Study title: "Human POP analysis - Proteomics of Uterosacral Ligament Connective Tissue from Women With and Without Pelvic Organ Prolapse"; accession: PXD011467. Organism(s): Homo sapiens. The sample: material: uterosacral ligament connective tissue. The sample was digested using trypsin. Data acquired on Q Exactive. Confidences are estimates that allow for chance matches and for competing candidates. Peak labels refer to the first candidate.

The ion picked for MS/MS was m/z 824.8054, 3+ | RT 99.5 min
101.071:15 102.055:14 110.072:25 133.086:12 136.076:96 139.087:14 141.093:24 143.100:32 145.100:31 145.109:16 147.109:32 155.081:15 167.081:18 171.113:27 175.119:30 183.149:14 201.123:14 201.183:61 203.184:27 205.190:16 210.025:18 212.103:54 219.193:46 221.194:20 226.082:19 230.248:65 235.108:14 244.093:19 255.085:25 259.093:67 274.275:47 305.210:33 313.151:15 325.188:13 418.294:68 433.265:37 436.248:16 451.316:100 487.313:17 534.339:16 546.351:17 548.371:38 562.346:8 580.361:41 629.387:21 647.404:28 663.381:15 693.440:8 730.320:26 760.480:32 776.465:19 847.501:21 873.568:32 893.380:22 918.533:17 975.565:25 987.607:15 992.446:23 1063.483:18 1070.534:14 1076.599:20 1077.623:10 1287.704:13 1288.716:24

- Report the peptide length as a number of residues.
  21 amino acid residues.

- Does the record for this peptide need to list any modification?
  Yes; an iTRAQ 8-plex tag on the N-terminus.

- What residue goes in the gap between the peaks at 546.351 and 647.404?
  The interval measures 101.053 and matches threonine (T), residue mass 101.048.

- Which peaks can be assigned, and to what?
  212.103 -> int GGP, 433.265 -> b1, 305.210 -> cleaved tag, 873.568 -> b5, 760.480 -> b4, 175.119 -> y1, 647.404 -> b3, 975.565 -> y9, 847.501 -> y7, 629.387 -> b3-H2O, 1076.599 -> y10, 776.465 -> y6, 918.533 -> y8, 546.351 -> b2, 534.339 -> y4, 987.607 -> b7, 663.381 -> y5, 313.151 -> int TPN, 101.071 -> immonium Q, 102.055 -> immonium E, 325.188 -> int LGGP, 1287.704 -> y12

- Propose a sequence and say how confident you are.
  [iTRAQ8plex]-QLTLLGGPTPNTGAALEFVLR
Certainty: near certain, 99%